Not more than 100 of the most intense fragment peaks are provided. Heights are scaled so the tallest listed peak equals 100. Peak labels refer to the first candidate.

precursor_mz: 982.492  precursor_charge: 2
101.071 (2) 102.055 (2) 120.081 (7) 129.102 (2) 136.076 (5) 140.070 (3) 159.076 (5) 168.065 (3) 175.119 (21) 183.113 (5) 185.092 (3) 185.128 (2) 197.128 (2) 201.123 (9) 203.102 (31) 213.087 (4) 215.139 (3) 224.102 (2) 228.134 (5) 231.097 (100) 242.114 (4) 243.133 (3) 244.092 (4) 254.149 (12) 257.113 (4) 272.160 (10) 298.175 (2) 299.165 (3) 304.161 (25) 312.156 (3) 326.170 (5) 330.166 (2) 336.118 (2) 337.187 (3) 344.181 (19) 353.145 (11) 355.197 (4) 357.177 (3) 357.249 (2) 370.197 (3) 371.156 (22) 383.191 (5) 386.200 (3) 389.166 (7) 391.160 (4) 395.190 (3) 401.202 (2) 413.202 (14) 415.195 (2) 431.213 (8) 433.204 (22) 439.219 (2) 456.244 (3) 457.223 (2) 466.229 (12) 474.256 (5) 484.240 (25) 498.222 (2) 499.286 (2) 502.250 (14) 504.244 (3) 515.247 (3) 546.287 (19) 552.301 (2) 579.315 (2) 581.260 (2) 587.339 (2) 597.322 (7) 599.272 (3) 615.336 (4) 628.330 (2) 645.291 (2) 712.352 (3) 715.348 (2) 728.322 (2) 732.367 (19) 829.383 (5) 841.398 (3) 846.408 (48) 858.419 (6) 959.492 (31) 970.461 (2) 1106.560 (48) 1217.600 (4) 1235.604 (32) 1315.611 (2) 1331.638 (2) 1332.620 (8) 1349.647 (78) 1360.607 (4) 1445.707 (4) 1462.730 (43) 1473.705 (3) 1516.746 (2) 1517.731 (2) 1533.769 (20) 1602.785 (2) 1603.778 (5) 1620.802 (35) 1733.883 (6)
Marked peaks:
- y1 +R, 175.119
- y2 +E, 304.161
- y3 +E, 433.204
- y4 +L, 546.287
- y5 +W, 732.367
- y6 +N, 846.408
- y7 +I, 959.492
- y8 +F, 1106.560
- y9 +E, 1235.604
- y10 +N, 1349.647
- y11 +L, 1462.730
- y12 +A, 1533.769
- y13 +S, 1620.802
- y14 +I, 1733.883
- b2 +TE, 231.097
- b3 +I, 344.181
- b4 +S, 431.213
- b5 +A, 502.250
- b6 +L, 615.336
- b8 +NE, 858.419
- y3-H2O, 415.195
- y6-NH3, 829.383
- y9-H2O, 1217.600
- y10-H2O, 1331.638
- y10-NH3, 1332.620
- y11-NH3, 1445.707
- y12-NH3, 1516.746
- y13-H2O, 1602.785
- y13-NH3, 1603.778
- b2-H2O, 213.087
- b3-H2O, 326.170
- b4-H2O, 413.202
- b5-H2O, 484.240
- b6-H2O, 597.322
- b7-NH3, 712.352
- b8-NH3, 841.398
- a2, 203.102
- a5, 474.256
- a6, 587.339
- int(SA), 159.076
- int(IS-H2O), 183.113
- int(AL), 185.128
- int(IS), 201.123
- int(EI-CO), 215.139
- int(LN), 228.134
- int(EI), 243.133
- int(NE), 244.092
- int(ISA-H2O), 254.149
- int(ISA), 272.160
- int(EIS-H2O), 312.156
- int(EIS), 330.166
- int(LNE), 357.177
- int(SALN), 386.200
- int(NEF), 391.160
- int(EISA), 401.202
- int(LNEF), 504.244
- immonium E, 102.055
- immonium F, 120.081
Top candidate: TEISALNEFINWLEER - 99%
Calculated mass: 1962.9687 Da | Explained intensity: 84% | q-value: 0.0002 | Protein match: AAEL010097-PA (AaeL_AAEL010097, A0A1S4FP85) | Species: Aedes aegypti

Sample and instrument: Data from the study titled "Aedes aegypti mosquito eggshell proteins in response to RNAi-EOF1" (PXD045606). The sample derives from Aedes aegypti aegypti. The sample: material: eggshell from mature ovarian follicles; extract: 6 M guanidine hydrochloride extraction, gel band; time: 4 days after blood meal. Digestion protease: trypsin. MS/MS acquired on Q Exactive Plus.